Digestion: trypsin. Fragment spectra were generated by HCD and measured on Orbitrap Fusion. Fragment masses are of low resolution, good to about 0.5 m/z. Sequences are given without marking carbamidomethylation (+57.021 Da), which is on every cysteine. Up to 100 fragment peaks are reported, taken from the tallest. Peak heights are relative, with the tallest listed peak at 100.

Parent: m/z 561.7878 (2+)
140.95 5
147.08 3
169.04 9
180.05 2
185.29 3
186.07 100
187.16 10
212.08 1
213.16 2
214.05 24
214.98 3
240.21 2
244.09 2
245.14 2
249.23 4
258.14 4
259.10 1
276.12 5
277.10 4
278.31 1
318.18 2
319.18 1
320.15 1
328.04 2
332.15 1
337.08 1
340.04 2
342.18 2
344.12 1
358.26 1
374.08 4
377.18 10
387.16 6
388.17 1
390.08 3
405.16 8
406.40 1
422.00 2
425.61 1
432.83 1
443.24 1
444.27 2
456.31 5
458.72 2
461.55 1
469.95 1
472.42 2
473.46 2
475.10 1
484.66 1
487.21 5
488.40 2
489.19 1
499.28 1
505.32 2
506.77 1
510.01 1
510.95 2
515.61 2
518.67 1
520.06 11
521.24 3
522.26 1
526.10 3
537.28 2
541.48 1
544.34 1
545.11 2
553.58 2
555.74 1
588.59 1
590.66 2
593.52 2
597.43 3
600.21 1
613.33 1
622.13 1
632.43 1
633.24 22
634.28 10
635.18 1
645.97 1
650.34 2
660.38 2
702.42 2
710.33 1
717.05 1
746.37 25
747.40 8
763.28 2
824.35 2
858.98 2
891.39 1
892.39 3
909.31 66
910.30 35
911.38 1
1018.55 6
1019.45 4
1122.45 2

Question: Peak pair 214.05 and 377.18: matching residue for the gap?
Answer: The observed gap, 163.13, agrees with the residue mass of tyrosine (Y), 163.06.

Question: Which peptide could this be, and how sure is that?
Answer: NVYILDEEK (prob. 0.99)

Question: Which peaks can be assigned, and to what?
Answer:
m/z 147.08: y1
m/z 186.07: a2
m/z 214.05: b2
m/z 258.14: y2-H2O
m/z 276.12: y2
m/z 377.18: b3
m/z 387.16: y3-H2O
m/z 405.16: y3
m/z 520.06: y4
m/z 521.24: y4 M+1
m/z 633.24: y5
m/z 634.28: y5 M+1
m/z 746.37: y6
m/z 747.40: y6 M+1
m/z 892.39: y7-NH3
m/z 909.31: y7
m/z 910.30: y7 M+1

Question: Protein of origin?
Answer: Aspartate carbamoyltransferase (pyrB, D6GQ16), residues 239 to 247.